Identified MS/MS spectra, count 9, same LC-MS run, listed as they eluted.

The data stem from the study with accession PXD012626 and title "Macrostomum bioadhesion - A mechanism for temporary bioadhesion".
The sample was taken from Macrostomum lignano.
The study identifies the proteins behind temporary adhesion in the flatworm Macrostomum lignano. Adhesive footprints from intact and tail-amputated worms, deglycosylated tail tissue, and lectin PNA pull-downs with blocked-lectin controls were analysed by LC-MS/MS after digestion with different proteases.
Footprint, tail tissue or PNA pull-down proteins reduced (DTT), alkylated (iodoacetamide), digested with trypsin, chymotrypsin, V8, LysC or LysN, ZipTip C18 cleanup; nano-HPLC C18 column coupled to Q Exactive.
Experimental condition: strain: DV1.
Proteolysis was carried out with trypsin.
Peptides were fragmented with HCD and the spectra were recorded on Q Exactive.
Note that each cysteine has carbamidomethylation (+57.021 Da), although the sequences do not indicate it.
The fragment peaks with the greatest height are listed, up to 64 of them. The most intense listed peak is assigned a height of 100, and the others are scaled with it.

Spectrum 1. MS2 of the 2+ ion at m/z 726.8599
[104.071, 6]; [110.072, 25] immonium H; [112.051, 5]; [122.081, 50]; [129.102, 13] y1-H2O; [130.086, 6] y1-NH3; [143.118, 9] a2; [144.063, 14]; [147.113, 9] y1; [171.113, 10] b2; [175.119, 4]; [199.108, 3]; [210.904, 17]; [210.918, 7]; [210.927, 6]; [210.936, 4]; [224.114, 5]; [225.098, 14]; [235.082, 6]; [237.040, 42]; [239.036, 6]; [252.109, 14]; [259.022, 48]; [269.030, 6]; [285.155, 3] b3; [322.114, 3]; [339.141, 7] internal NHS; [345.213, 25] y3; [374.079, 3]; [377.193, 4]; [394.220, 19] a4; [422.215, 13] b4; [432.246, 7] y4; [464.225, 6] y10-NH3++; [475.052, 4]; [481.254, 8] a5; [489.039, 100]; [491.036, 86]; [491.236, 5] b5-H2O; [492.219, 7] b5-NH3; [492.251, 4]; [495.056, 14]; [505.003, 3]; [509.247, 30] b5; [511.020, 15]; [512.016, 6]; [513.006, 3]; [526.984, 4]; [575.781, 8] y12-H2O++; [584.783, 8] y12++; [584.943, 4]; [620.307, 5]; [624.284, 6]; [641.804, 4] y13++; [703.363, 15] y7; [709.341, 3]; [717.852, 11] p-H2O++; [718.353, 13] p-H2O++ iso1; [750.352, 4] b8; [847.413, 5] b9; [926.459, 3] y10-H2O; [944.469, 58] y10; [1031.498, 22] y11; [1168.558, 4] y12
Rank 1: AVNHSPGSPSSSPTK (0.99)
Formula: C60H97N19O23

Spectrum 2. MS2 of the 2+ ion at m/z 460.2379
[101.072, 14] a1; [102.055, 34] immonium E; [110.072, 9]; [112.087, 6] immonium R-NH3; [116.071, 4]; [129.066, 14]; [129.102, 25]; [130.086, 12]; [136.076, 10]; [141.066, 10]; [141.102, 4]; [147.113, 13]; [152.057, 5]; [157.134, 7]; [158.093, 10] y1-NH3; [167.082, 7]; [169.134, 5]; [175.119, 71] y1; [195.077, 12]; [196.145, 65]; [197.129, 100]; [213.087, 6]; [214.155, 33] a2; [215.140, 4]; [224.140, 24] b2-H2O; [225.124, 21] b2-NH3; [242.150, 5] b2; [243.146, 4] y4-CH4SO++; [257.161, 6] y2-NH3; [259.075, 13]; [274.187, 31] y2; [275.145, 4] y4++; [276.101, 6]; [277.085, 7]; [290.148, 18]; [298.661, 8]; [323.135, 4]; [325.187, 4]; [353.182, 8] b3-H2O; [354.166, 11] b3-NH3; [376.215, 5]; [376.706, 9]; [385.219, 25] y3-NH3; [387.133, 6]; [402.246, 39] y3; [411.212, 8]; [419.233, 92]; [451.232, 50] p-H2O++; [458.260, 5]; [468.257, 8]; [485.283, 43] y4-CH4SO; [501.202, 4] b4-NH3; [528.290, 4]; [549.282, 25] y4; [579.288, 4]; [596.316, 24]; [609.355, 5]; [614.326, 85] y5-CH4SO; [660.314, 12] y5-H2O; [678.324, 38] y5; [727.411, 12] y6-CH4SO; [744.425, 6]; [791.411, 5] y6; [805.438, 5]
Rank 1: QLEM(+15.99)QVR (0.99)
Formula: C37H66N12O13S

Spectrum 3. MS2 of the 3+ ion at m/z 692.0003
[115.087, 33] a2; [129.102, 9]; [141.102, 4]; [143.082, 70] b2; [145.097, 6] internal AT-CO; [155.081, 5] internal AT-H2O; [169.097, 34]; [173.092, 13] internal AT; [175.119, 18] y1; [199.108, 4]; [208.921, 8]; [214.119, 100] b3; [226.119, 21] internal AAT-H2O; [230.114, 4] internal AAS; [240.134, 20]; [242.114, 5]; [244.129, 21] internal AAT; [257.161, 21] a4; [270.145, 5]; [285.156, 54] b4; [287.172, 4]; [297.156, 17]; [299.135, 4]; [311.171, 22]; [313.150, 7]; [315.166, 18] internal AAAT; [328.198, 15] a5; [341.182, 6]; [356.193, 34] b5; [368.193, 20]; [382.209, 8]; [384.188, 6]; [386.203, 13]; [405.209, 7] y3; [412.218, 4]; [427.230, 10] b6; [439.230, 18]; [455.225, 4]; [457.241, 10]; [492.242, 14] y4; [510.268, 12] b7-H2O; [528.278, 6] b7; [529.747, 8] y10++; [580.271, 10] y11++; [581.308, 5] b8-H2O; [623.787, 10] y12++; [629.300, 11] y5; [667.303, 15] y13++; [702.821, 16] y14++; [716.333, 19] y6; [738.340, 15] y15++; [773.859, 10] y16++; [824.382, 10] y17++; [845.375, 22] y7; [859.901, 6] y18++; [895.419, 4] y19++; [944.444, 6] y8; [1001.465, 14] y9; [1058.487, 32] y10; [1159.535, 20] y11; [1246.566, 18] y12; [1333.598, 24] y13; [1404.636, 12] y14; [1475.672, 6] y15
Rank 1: AAAAAATAAASSTGGVESHSTER (0.99)
Formula: C82H136N28O35

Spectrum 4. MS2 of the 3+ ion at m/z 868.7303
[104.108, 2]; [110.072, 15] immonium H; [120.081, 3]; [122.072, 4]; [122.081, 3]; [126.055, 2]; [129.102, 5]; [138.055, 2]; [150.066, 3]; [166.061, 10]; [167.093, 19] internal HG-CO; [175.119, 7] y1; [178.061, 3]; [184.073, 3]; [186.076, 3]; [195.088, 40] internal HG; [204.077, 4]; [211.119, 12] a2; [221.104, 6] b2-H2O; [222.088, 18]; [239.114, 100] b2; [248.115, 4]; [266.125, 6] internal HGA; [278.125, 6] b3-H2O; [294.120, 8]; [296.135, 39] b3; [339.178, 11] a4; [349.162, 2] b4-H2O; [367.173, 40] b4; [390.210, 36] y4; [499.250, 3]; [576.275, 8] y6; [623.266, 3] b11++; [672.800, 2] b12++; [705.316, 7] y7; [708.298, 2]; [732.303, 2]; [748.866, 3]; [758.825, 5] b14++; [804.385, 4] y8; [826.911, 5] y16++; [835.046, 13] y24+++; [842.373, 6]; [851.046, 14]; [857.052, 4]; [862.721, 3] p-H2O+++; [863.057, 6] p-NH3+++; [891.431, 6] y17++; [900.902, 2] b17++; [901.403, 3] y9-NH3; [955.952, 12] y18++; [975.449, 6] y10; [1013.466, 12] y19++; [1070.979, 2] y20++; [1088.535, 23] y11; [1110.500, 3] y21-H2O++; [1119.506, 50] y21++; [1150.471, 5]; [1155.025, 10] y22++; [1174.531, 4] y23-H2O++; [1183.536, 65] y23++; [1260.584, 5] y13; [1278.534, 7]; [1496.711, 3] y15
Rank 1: THGAPDDEERHVGDLGNVEADASGR (0.99)
Formula: C104H162N36O43

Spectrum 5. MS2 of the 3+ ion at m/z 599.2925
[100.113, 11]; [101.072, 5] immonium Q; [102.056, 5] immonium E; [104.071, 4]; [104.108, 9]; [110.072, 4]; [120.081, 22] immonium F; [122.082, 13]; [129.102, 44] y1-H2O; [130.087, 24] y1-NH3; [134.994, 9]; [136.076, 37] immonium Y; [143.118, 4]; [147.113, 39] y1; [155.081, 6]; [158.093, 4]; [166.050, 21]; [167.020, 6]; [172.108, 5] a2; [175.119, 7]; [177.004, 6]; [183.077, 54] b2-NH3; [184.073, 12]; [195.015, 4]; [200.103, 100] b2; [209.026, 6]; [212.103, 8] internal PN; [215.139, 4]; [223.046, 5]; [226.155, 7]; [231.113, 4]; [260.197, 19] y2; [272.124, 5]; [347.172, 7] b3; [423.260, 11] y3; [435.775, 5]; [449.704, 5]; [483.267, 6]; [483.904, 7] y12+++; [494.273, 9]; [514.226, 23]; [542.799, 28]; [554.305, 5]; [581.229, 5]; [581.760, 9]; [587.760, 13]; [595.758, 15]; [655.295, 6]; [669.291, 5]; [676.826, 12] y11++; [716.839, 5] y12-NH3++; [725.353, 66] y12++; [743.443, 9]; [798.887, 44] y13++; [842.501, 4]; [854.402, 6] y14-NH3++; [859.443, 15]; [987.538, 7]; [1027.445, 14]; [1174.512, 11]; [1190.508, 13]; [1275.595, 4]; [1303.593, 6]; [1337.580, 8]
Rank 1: AQFPNASRDEQEYIK (0.90)
Formula: C78H118N22O27

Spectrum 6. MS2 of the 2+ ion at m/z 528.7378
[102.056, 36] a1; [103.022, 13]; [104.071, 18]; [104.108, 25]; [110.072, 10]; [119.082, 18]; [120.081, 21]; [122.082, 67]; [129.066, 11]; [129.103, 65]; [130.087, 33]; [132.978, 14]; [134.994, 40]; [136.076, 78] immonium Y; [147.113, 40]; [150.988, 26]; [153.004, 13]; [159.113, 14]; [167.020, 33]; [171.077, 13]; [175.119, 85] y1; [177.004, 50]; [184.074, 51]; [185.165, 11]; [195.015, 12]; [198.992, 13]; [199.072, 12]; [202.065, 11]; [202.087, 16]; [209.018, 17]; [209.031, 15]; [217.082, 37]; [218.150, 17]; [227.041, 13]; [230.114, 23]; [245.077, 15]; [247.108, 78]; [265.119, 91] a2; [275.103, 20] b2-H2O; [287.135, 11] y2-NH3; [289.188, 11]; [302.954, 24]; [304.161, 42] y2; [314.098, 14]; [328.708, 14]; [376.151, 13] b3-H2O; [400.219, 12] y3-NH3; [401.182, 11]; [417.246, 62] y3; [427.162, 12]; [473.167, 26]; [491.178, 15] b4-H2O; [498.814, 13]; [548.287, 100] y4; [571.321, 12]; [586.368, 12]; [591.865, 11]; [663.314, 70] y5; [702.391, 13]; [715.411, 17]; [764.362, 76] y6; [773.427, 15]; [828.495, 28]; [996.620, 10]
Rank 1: EYTDMLER (0.99)
Formula: C44H69N11O17S

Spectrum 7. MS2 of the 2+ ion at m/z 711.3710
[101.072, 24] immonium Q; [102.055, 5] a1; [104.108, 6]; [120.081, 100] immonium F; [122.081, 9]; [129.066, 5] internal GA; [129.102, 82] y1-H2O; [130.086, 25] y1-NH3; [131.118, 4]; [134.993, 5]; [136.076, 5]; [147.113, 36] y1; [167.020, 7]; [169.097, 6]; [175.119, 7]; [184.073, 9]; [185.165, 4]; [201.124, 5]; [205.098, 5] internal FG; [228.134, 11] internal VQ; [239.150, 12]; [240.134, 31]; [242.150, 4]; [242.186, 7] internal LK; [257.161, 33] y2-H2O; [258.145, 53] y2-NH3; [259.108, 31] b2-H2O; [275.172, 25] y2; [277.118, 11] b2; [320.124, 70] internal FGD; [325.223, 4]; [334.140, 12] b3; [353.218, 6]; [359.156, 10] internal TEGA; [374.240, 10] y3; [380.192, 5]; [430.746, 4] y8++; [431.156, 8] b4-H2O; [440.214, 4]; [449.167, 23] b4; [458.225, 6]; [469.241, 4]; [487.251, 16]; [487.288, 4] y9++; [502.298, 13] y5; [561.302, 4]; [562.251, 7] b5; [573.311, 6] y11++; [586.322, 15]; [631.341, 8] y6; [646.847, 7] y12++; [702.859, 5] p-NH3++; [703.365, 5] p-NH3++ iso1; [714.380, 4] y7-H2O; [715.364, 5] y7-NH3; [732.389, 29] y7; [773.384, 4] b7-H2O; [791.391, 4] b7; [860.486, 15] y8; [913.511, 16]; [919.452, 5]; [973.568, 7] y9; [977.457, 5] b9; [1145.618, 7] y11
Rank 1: (+42.01)-SFGDLKTEGAVQK (0.99)
Formula: C62H100N16O22

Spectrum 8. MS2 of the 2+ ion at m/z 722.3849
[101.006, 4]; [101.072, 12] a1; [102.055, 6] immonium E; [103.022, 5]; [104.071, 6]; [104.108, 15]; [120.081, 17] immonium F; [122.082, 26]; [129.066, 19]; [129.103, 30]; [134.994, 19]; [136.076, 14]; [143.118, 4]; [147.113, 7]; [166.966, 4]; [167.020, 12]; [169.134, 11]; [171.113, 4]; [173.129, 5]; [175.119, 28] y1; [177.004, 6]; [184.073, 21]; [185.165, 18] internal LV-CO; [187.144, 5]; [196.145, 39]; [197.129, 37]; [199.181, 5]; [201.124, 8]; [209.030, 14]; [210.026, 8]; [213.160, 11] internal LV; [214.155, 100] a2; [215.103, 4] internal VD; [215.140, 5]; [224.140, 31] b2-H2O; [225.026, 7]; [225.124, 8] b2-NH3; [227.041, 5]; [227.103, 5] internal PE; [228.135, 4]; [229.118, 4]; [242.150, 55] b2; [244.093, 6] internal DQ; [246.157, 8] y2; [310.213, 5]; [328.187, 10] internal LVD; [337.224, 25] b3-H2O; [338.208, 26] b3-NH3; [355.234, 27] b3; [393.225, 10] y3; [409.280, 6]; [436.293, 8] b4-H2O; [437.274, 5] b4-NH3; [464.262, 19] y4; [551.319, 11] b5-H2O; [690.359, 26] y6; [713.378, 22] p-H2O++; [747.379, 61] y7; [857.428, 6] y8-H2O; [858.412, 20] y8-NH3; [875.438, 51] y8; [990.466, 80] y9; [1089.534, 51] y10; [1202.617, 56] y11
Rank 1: QILVDQGPEAFAR (0.99)
Formula: C64H102N18O20

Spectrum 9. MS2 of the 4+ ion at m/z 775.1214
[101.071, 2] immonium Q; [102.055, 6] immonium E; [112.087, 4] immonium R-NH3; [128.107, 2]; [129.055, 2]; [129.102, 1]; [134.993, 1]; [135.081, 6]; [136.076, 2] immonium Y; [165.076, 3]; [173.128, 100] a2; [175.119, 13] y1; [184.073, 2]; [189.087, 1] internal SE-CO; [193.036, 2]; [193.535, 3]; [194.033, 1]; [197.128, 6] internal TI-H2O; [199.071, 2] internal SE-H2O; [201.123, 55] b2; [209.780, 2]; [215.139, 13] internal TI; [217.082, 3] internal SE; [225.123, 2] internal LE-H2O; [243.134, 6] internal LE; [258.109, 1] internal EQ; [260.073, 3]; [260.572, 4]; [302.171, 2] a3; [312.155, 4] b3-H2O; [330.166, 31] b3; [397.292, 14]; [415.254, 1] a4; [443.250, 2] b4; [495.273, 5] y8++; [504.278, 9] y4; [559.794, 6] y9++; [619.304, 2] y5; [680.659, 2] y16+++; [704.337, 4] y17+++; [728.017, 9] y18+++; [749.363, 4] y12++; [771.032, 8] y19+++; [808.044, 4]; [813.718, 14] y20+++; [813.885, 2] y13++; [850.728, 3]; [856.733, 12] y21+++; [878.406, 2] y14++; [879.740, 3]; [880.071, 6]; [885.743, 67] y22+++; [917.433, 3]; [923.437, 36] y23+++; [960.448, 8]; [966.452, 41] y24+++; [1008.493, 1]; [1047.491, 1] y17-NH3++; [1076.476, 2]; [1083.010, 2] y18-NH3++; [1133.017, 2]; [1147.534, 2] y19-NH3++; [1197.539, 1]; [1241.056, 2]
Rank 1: SLEISEQEAAQREESYEETIRDLSER (0.99)
Formula: C127H205N37O53